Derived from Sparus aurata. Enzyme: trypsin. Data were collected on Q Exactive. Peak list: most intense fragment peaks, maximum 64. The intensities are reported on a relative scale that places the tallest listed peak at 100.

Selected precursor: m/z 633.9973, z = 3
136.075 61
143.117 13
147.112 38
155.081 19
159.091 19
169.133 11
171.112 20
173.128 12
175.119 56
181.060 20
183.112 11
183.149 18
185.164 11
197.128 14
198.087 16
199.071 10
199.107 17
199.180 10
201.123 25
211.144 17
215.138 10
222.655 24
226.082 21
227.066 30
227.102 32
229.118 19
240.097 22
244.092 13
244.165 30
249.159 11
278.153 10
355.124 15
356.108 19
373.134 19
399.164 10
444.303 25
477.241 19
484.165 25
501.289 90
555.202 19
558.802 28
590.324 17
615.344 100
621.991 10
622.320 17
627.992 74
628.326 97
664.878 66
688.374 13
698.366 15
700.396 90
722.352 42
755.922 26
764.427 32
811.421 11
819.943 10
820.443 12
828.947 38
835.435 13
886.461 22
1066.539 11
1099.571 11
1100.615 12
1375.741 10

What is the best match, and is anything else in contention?
QDEQAVLDSLELDLRR
Chance of being right: 99%

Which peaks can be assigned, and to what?
175.119 y1, 444.303 y3, 222.655 y3++, 501.289 y8++, 558.802 y9++, 615.344 y10++, 664.878 y11++, 700.396 y12++, 764.427 y13++, 828.947 y14++, 886.461 y15++, 244.092 b2, 373.134 b3, 1099.571 y9-NH3, 819.943 y14-H2O++, 226.082 b2-H2O, 227.066 b2-NH3, 355.124 b3-H2O, 356.108 b3-NH3, 484.165 b4-NH3, 555.202 b5-NH3, 627.992 parent-H2O+++, 628.326 parent-NH3+++, 143.117 AV-CO internal, 171.112 AV internal, 173.128 SL-CO internal, 183.112 SL-H2O internal, 201.123 SL internal, 229.118 LD internal, 820.443 y14-H2O++ M+1

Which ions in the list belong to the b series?
b2 and b3.